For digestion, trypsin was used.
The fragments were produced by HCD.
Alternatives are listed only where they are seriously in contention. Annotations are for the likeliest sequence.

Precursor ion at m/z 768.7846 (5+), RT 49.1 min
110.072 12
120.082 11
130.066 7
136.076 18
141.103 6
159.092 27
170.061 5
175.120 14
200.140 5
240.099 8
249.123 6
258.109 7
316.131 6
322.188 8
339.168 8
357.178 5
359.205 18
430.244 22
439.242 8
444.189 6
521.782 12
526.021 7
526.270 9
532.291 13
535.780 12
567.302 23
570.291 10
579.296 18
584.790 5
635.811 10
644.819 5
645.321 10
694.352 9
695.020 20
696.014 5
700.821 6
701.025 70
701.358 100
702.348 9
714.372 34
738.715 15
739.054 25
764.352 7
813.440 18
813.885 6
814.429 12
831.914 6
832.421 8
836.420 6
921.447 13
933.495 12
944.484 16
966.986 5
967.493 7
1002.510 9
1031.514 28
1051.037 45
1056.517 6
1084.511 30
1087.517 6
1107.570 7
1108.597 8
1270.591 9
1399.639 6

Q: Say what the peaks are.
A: 701.358 y21 3+ isotope, 701.025 y21 3+, 1051.037 y21 2+, 714.372 y6, 1084.511 b10, 1031.514 y9, 159.092 Imm-W, 739.054 y22 3+ isotope, 567.302 y5, 430.244 y4, 813.440 y7, 136.076 Imm-Y, 359.205 y3, 944.484 y8, 738.715 y22 3+, 175.120 y1, 921.447 b9, 532.291 b4, 814.429 y24 3+, 110.072 Imm-H, 120.082 Imm-F, 1002.510 y20 2+, 1270.591 b11, 439.242 int. PAGGR, 339.168 int. EQV-H2O, 832.421 y16 2+ isotope, 240.099 int. EQ-H2O, 967.493 y19 2+ isotope, 1107.570 y22 2+, 258.109 int. EQ, 764.352 b13 2+, 1056.517 a10, 444.189 int. WEQ, 813.885 b14 2+, 316.131 int. WE, 831.914 y16 2+, 1399.639 b12, 966.986 y19 2+, 357.178 int. EQV, 584.790 y10 2+

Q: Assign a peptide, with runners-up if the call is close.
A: FRLDSTSGGYWEQVIPAGGRPPAATGHSMVFHAPSR 99%

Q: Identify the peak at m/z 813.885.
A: You are looking at b14 2+ at m/z 813.885, which corresponds to the first 14 residues (FRLDSTSGGYWEQV), charge 2+.

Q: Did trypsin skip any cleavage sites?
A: Cleavage was missed after R2, for a total of 1.